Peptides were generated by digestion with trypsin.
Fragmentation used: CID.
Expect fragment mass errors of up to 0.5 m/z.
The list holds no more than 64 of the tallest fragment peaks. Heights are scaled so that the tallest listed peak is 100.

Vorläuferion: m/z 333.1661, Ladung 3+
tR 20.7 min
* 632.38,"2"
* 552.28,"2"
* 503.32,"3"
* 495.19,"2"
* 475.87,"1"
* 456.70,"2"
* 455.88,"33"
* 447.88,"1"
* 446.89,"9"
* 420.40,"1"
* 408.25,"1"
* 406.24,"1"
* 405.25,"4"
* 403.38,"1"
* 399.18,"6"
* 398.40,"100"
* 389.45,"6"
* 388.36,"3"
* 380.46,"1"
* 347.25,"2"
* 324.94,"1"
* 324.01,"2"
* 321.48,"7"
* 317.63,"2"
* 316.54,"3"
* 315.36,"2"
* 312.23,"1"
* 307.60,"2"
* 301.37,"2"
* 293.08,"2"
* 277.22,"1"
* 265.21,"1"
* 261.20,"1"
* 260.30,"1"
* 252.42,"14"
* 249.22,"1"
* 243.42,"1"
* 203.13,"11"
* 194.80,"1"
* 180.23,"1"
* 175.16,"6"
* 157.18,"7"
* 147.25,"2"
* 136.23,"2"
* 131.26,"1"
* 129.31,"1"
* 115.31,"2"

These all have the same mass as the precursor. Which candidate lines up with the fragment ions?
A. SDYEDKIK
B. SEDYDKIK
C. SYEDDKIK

A, which is SDYEDKIK.

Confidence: 0.99
Assignments: 147.25 -> y1, 175.16 -> a2, 203.13 -> b2, 252.42 -> y4^2, 388.36 -> y3, 389.45 -> y6-H2O^2, 398.40 -> y6^2, 446.89 -> y7-H2O^2, 455.88 -> y7^2, 503.32 -> y4